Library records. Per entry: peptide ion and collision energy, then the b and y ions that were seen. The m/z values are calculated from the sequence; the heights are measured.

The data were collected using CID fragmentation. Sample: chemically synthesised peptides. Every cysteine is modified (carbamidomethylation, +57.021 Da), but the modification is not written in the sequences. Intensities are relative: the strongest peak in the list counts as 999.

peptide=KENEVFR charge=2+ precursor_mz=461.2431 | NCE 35
m/z 175.119 (I 90) <y1>
m/z 258.145 (I 80) <b2>
m/z 275.653 (I 20) <y4++>
m/z 300.653 (I 20) <b5++>
m/z 322.187 (I 110) <y2>
m/z 332.674 (I 30) <y5++>
m/z 372.188 (I 70) <b3>
m/z 397.196 (I 50) <y6++>
m/z 421.256 (I 260) <y3>
m/z 501.230 (I 50) <b4>
m/z 550.298 (I 160) <y4>
m/z 664.341 (I 609) <y5>
m/z 747.367 (I 80) <b6>
m/z 793.384 (I 999) <y6>

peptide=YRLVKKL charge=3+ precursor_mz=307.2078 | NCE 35
m/z 132.102 (I 50) <y1>
m/z 194.650 (I 10) <y3++>
m/z 217.132 (I 20) <b3++>
m/z 244.184 (I 60) <y4++>
m/z 260.197 (I 120) <y2>
m/z 266.666 (I 20) <b4++>
m/z 320.172 (I 110) <b2>
m/z 330.713 (I 20) <b5++>
m/z 378.776 (I 90) <y6++>
m/z 388.292 (I 310) <y3>
m/z 394.761 (I 999) <b6++>
m/z 433.256 (I 260) <b3>
m/z 487.360 (I 40) <y4>
m/z 532.324 (I 70) <b4>
m/z 660.419 (I 60) <b5>

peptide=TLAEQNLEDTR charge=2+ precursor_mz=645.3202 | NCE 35
m/z 215.139 (I 200) <b2>
m/z 276.167 (I 440) <y2>
m/z 286.176 (I 130) <b3>
m/z 391.194 (I 260) <y3>
m/z 415.219 (I 140) <b4>
m/z 438.215 (I 70) <y7++>
m/z 502.736 (I 60) <y8++>
m/z 520.236 (I 579) <y4>
m/z 538.254 (I 729) <y9++>
m/z 543.277 (I 110) <b5>
m/z 594.796 (I 80) <y10++>
m/z 633.320 (I 250) <y5>
m/z 657.320 (I 30) <b6>
m/z 747.363 (I 539) <y6>
m/z 770.404 (I 130) <b7>
m/z 875.422 (I 490) <y7>
m/z 899.447 (I 100) <b8>
m/z 1004.464 (I 420) <y8>
m/z 1014.474 (I 280) <b9>
m/z 1075.501 (I 999) <y9>
m/z 1115.521 (I 40) <b10>